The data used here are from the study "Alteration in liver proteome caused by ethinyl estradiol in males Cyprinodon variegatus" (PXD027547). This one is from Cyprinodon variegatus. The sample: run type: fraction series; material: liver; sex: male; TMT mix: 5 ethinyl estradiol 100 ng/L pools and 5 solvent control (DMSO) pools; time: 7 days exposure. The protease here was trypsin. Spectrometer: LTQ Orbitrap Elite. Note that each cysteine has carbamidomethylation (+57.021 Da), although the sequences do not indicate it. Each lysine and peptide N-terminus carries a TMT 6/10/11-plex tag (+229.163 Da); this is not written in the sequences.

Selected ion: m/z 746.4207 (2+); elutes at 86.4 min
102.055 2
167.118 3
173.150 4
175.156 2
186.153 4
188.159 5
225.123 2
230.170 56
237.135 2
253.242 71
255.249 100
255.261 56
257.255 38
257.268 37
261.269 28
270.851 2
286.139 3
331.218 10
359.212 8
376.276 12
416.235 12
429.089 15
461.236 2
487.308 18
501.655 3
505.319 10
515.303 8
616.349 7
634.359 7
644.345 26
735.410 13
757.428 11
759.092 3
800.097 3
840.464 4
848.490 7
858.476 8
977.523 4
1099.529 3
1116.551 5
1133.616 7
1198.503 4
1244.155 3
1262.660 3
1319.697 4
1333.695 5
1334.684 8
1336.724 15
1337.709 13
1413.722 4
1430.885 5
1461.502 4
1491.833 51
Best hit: EGVELTEEK (confidence 0.99)
Modifications: only the fixed ones; Formula: C59[13C]8H112N12[15N]2O23; Bonds covered: 8 of 8; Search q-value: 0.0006
Peak identities: 102.055 [E immonium] | 230.170 [cleaved tag] | 286.139 [int GVE] | 331.218 [a1] | 359.212 [b1] | 376.276 [y1] | 416.235 [b2] | 487.308 [a3] | 505.319 [y2] | 515.303 [b3] | 616.349 [y3-H2O] | 634.359 [y3] | 644.345 [b4] | 735.410 [y4] | 757.428 [b5] | 840.464 [b6-H2O] | 848.490 [y5] | 858.476 [b6] | 977.523 [y6] | 1116.551 [b8] | 1133.616 [y8] | 1491.833 [precursor]